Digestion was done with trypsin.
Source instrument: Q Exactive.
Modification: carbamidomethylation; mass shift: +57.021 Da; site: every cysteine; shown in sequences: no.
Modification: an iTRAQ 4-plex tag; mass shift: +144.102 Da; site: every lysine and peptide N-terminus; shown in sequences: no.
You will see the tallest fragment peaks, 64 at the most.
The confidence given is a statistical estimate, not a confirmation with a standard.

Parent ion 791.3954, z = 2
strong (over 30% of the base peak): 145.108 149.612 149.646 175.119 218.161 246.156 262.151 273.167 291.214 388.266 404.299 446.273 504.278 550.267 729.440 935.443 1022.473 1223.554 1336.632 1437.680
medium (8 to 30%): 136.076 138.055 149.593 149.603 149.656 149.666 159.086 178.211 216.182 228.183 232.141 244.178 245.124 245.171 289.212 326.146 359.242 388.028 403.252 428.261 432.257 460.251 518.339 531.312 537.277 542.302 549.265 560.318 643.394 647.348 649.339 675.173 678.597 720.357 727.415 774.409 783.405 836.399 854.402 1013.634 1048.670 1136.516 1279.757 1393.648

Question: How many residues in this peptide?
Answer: 13 residues.

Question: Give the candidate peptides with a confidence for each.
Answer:
  TLSNSSQSELESR 99%

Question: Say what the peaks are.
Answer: y1 +R at 175.119; y2 +S at 262.151; y4 +LE at 504.278; y6 +SE at 720.357; y8 +SQ at 935.443; y9 +S at 1022.473; y10 +N at 1136.516; y11 +S at 1223.554; y12 +L at 1336.632; b1 +T at 246.156; b2 +L at 359.242; b3 +S at 446.273; b4 +N at 560.318; b5 +S at 647.348; y2-NH3 at 245.124; b3-H2O at 428.261; b4-H2O at 542.302; a1 at 218.161; whole tag at 145.108

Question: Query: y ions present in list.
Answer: y1, y2, y4, y6, y8, y9, y10, y11 and y12.

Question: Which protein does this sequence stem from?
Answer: Golgin subfamily A member 5 (Golga5, Q9QYE6), residues 576 to 588.

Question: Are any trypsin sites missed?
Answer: None.